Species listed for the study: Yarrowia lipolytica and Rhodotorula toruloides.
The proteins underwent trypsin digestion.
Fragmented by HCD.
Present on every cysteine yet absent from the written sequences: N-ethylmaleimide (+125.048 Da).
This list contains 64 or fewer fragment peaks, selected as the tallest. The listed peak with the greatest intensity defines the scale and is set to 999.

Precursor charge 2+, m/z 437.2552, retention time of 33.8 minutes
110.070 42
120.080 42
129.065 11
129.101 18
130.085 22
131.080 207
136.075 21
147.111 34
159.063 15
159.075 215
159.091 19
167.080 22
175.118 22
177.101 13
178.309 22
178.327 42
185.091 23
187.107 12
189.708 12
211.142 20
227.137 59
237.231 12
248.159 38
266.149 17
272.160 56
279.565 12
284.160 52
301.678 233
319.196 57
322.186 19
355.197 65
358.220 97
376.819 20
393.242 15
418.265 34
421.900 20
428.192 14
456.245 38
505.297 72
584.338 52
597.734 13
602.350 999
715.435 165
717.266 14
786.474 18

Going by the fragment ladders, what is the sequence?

With a charge of 2+, the precursor at m/z 437.2552 amounts to 872.496 Da as a neutral molecule.

In the y series, reading runs from the C-terminus and begins at water plus a proton (19.018):
y1 147.111: +128.093 = K
y2 248.159: +101.048 = T
y3 319.196: +71.037 = A
y4 418.265: +99.069 = V
y5 505.297: +87.032 = S
y6 602.350: +97.053 = P
y7 715.435: +113.085 = L/I
y8 786.474: +71.039 = A
From the end of the y ladder to the whole peptide (MH+): 87.03 = S

For the b series, read from the N-terminus and start from a proton (1.007):
b2 159.075: +158.068 = a mass that would fit A + S, or G + T
b3 272.160: +113.085 = L/I
b5 456.245: +184.085 = a mass that would fit P + S

SALPSVATK matches; calculated mass 872.497 Da. The mass differences alone cannot distinguish L from I.

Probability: 0.99
Explained peaks:
129.101	y1-18
130.085	y1-17
131.080	a2
147.111	y1
159.075	b2
167.080	internal-PS-18
185.091	internal-PS
187.107	internal-SV
211.142	internal-LP
248.159	y2
266.149	internal-PSV-18
272.160	b3
284.160	internal-PSV
301.678	y6(2+)
319.196	y3
355.197	internal-PSVA
358.220	y7(2+)
418.265	y4
456.245	b5
505.297	y5
584.338	y6-18
602.350	y6
715.435	y7
786.474	y8